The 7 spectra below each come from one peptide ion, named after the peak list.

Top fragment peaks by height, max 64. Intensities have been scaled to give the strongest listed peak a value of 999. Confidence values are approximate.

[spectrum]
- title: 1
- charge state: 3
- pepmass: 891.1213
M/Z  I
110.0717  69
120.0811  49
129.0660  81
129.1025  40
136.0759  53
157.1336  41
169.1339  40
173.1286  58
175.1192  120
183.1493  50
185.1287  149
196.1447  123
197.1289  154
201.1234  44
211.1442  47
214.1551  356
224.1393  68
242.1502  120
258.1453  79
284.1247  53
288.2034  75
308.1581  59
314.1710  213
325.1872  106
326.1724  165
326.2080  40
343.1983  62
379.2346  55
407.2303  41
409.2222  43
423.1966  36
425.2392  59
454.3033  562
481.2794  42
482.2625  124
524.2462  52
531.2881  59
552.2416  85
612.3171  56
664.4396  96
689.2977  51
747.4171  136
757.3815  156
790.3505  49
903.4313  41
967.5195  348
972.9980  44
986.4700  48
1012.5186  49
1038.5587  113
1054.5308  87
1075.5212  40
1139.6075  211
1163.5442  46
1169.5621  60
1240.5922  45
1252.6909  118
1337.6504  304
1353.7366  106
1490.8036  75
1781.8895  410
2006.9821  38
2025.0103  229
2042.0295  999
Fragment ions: immonium H at 110.0717, TV-CO internal at 173.1286, y1 at 175.1192, PL-CO internal at 183.1493, TV internal at 201.1234, PL internal at 211.1442, a2 at 214.1551, b2-H2O at 224.1393, b2 at 242.1502, TVG internal at 258.1453, y2 at 288.2034, b3-H2O at 325.1872, b3-NH3 at 326.1724, b3 at 343.1983, APLP internal at 379.2346, PPNN internal at 423.1966, b4-NH3 at 425.2392, b5-H2O at 481.2794, b5-NH3 at 482.2625, y4 at 531.2881, PPNNE internal at 552.2416, b6-H2O at 612.3171, PPNNEH internal at 689.2977, y6 at 757.3815, y8 at 967.5195, y17++ at 972.9980, y18-H2O++ at 1012.5186, y9 at 1038.5587, y10 at 1139.6075, b11-H2O at 1163.5442, y11 at 1252.6909, y12 at 1353.7366, y13 at 1490.8036, y18-NH3 at 2025.0103, y18 at 2042.0295
What it could be: {"QITVGMPPNNEHTITAPLPENELR": "99%"}
Calculated monoisotopic mass: 2670.3435 Da | Backbone bonds with an ion: 14 of 23 | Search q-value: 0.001

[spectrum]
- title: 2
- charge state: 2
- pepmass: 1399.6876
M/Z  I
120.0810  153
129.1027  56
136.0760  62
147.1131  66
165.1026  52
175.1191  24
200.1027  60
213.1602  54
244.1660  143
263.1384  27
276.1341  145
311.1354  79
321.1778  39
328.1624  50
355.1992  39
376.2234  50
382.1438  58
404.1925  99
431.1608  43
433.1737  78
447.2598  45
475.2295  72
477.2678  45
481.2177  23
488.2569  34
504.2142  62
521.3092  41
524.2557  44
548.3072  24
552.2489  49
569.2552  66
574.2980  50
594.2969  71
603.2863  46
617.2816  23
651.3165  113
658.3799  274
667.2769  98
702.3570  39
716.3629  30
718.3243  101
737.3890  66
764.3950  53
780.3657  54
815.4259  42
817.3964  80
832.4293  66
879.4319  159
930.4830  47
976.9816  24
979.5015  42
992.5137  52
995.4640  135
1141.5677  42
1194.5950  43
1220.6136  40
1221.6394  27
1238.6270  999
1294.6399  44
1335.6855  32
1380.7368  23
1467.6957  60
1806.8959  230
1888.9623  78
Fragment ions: y1-H2O at 129.1027, immonium Y at 136.0760, y1 at 147.1131, b2 at 213.1602, y2 at 244.1660, y3-H2O at 355.1992, b3 at 376.2234, YAM[+15.9949] internal at 382.1438, M[+15.9949]GID internal at 433.1737, b4 at 447.2598, PPNIV internal at 521.3092, PEIND internal at 569.2552, b5 at 594.2969, y5 at 617.2816, b6 at 651.3165, y6 at 718.3243, b7 at 764.3950, b8-CH4SO at 815.4259, y7 at 817.3964, b8 at 879.4319, y8 at 930.4830, b9 at 992.5137, y10 at 1141.5677, y11-H2O at 1220.6136, y11 at 1238.6270, y13 at 1467.6957, y16 at 1806.8959
What it could be: {"VIYAM[+15.9949]GIDLPEINDPPNIVTDEEPK": "99%"}
Calculated monoisotopic mass: 2797.3732 Da | Backbone bonds with an ion: 17 of 24 | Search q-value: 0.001

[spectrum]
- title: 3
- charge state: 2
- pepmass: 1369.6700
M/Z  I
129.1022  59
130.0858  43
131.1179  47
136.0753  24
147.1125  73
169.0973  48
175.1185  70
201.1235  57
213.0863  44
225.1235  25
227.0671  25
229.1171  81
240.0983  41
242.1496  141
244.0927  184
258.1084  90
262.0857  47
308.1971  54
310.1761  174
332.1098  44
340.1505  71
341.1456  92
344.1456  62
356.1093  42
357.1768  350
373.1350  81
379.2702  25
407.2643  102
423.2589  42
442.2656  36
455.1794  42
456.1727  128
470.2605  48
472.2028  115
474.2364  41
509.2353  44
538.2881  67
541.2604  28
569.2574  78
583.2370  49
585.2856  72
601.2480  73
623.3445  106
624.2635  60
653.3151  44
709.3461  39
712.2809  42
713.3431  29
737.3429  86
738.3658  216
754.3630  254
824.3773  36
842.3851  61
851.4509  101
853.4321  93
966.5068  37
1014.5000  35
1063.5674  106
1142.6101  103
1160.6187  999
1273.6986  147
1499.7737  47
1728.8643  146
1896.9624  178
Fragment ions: y1-H2O at 129.1022, y1-NH3 at 130.0858, immonium Y at 136.0753, y1 at 147.1125, PA internal at 169.0973, VT internal at 201.1235, PD internal at 213.0863, b2-NH3 at 225.1235, DL internal at 229.1171, QE-H2O internal at 240.0983, b2 at 242.1496, QD internal at 244.0927, QE internal at 258.1084, LPP internal at 308.1971, y2 at 310.1761, TDD internal at 332.1098, b3-NH3 at 340.1505, PDQ internal at 341.1456, DLD internal at 344.1456, b3 at 357.1768, DQE internal at 373.1350, PPLV internal at 407.2643, y3 at 423.2589, a4 at 442.2656, PDQD internal at 456.1727, b4 at 470.2605, QDLD internal at 472.2028, PAPDQ internal at 509.2353, y4 at 538.2881, PDQDL internal at 569.2574, b5 at 585.2856, PAPDQD internal at 624.2635, y5 at 653.3151, b6 at 713.3431, y6-NH3 at 737.3429, y6 at 754.3630, b7-H2O at 824.3773, b7 at 842.3851, y7 at 853.4321, y8 at 966.5068, y9 at 1063.5674, y10-H2O at 1142.6101, y10 at 1160.6187, y11 at 1273.6986, y13-NH3 at 1499.7737, y15 at 1728.8643, y17 at 1896.9624
What it could be: {"LQDLDQEPAPDQDLPPLVTDDIYK": "99%"}
Calculated monoisotopic mass: 2737.3334 Da | Backbone bonds with an ion: 18 of 23 | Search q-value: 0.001 | Protein: Fatty acid synthase (SFRICE_016610, A0A2H1WN88)

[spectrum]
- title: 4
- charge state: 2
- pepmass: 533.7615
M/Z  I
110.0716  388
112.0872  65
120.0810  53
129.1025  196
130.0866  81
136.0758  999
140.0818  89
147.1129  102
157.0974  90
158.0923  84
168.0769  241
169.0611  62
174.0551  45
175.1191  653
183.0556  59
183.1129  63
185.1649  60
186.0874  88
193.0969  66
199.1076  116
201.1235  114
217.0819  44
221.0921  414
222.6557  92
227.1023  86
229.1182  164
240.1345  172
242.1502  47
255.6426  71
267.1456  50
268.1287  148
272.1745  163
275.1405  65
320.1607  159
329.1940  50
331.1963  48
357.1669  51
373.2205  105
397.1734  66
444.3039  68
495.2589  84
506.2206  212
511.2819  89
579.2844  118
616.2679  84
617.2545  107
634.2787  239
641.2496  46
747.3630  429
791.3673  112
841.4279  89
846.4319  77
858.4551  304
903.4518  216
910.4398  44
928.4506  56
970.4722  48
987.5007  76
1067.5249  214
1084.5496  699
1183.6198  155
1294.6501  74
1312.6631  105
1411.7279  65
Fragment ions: immonium R-NH3 at 112.0872, immonium Y at 136.0758, y1-NH3 at 158.0923, y1 at 175.1191, a2 at 193.0969, b2 at 221.0921, b3 at 320.1607, y4 at 506.2206, y5-H2O at 616.2679, y5-NH3 at 617.2545, y5 at 634.2787, y6 at 747.3630, y7 at 846.4319, y8 at 903.4518
What it could be: {"YGVLQSEDR": "99%"}
Calculated monoisotopic mass: 1065.5091 Da | Backbone bonds with an ion: 6 of 8 | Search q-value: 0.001

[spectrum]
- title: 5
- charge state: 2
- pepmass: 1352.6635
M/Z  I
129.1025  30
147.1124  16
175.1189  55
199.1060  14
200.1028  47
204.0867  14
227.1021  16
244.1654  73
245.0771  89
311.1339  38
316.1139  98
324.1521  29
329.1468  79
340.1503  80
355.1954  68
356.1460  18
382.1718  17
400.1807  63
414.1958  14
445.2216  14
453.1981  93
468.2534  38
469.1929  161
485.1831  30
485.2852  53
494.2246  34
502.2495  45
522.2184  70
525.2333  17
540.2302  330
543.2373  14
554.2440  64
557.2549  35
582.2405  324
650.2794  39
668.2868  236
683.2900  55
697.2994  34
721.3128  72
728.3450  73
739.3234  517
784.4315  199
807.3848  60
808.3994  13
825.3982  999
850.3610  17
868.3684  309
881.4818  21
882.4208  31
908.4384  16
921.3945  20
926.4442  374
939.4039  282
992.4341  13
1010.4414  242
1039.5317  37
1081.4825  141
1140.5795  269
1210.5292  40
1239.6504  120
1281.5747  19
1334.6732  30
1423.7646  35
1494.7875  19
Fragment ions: y1-H2O at 129.1025, y1 at 147.1124, TP internal at 199.1060, AQ internal at 200.1028, PE internal at 227.1021, y2 at 244.1654, DE internal at 245.0771, EAQ-H2O internal at 311.1339, DEA internal at 316.1139, EAQ internal at 329.1468, b3 at 340.1503, y3-H2O at 355.1954, PEE internal at 356.1460, EAQA internal at 400.1807, PPEE internal at 453.1981, b4 at 469.1929, y4 at 502.2495, b5-H2O at 522.2184, b5 at 540.2302, PPEEE internal at 582.2405, b6-H2O at 650.2794, b6 at 668.2868, b7-H2O at 721.3128, y6 at 728.3450, b7 at 739.3234, y7-H2O at 807.3848, y7 at 825.3982, b8-H2O at 850.3610, b8 at 868.3684, y8-H2O at 908.4384, b9-H2O at 921.3945, y8 at 926.4442, b9 at 939.4039, b10-H2O at 992.4341, b10 at 1010.4414, y9 at 1039.5317, b11 at 1081.4825, y10 at 1140.5795, b12 at 1210.5292, y11 at 1239.6504, y13 at 1423.7646, y14 at 1494.7875
What it could be: {"[-17.0265]-QLDEAQAEAAAEAALVTITPPEEEPK": "99%"}
Calculated monoisotopic mass: 2703.3127 Da | Backbone bonds with an ion: 20 of 25 | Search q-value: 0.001 | Protein: SFRICE_003767 (LOC118267163, A0A2H1WI23)

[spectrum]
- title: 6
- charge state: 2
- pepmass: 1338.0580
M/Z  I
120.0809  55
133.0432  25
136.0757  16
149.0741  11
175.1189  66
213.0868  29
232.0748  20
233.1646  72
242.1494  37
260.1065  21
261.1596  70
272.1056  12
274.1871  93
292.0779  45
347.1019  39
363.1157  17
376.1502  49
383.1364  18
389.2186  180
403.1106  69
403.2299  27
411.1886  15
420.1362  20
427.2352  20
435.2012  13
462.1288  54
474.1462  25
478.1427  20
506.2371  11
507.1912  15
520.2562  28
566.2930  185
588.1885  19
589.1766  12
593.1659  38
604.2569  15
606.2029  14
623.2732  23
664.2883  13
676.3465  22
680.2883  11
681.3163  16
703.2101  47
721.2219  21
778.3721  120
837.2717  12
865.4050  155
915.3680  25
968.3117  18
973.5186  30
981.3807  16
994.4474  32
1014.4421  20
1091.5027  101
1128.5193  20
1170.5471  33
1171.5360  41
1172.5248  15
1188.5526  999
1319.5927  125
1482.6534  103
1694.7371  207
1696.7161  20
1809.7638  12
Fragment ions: immonium F at 120.0809, immonium C(cam) at 133.0432, immonium Y at 136.0757, y1 at 175.1189, DP internal at 213.0868, C[+57.0215]A internal at 232.0748, a2 at 233.1646, LQ internal at 242.1494, QM internal at 260.1065, b2 at 261.1596, y2 at 274.1871, MC[+57.0215] internal at 292.0779, C[+57.0215]AD internal at 347.1019, MC[+57.0215]A internal at 363.1157, PDY internal at 376.1502, b3 at 389.2186, y3 at 403.2299, PPES internal at 411.1886, QMC[+57.0215] internal at 420.1362, C[+57.0215]ADD internal at 462.1288, MC[+57.0215]AD internal at 478.1427, PDYM internal at 507.1912, b4 at 520.2562, y4 at 566.2930, PDYEV internal at 604.2569, y5-NH3 at 664.2883, b5 at 680.2883, y5 at 681.3163, y6 at 778.3721, y7 at 865.4050, b8 at 981.3807, y8 at 994.4474, y9 at 1091.5027, y10-H2O at 1170.5471, y10-NH3 at 1171.5360, y10 at 1188.5526, y11 at 1319.5927, y12 at 1482.6534, y14 at 1694.7371, y15 at 1809.7638
What it could be: {"FLQMC[+57.0215]ADDPDYMPPESPDYEVR": "99%"}
Calculated monoisotopic mass: 2674.1026 Da | Backbone bonds with an ion: 18 of 21 | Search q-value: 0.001

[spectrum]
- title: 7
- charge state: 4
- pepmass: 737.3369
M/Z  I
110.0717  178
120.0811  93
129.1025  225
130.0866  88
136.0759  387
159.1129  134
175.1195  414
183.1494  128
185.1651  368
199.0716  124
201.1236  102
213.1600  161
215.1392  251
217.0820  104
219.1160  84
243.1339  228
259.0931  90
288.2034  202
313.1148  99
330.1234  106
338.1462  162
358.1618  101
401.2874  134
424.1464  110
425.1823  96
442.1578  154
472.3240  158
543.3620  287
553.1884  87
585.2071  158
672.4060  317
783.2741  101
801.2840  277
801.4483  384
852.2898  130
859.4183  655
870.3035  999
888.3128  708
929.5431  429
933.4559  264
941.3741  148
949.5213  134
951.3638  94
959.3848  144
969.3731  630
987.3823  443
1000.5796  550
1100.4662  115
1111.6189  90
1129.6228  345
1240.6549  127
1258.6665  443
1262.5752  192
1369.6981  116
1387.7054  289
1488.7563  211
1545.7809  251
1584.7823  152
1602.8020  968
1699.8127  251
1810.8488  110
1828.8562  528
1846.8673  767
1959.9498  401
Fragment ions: immonium H at 110.0717, y1 at 175.1195, VL-CO internal at 185.1651, SE-H2O internal at 199.0716, VL internal at 213.1600, LE-CO internal at 215.1392, SE internal at 217.0820, LE internal at 243.1339, EE internal at 259.0931, y2 at 288.2034, b3 at 338.1462, LED internal at 358.1618, y3 at 401.2874, b4 at 425.1823, y4 at 472.3240, y5 at 543.3620, b5 at 585.2071, y6 at 672.4060, b7-H2O at 783.2741, b7 at 801.2840, y7 at 801.4483, y16++ at 859.4183, b8-H2O at 870.3035, b8 at 888.3128, y8 at 929.5431, a9 at 959.3848, b9-H2O at 969.3731, b9 at 987.3823, y9 at 1000.5796, b10 at 1100.4662, y10-H2O at 1111.6189, y10 at 1129.6228, y11-H2O at 1240.6549, y11 at 1258.6665, y12-H2O at 1369.6981, y12 at 1387.7054, y13 at 1488.7563, y14 at 1545.7809, y15-H2O at 1584.7823, y15 at 1602.8020, y16-H2O at 1699.8127, y17-H2O at 1828.8562, y17 at 1846.8673, y18 at 1959.9498
What it could be: {"AEHSC[+57.0215]SESVLEDGGTEEEAKEEAAIIR": "99%"}
Calculated monoisotopic mass: 2945.3196 Da | Backbone bonds with an ion: 23 of 26 | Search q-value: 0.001

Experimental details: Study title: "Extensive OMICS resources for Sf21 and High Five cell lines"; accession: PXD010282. The study covers Spodoptera frugiperda and Trichoplusia ni. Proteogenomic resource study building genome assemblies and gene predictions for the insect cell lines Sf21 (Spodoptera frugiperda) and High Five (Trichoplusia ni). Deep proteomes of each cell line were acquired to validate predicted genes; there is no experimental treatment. Enzymatic digestion was performed using trypsin. The peak lists were processed by MaxQuant, which moves fragments of known charge to their 1+ m/z.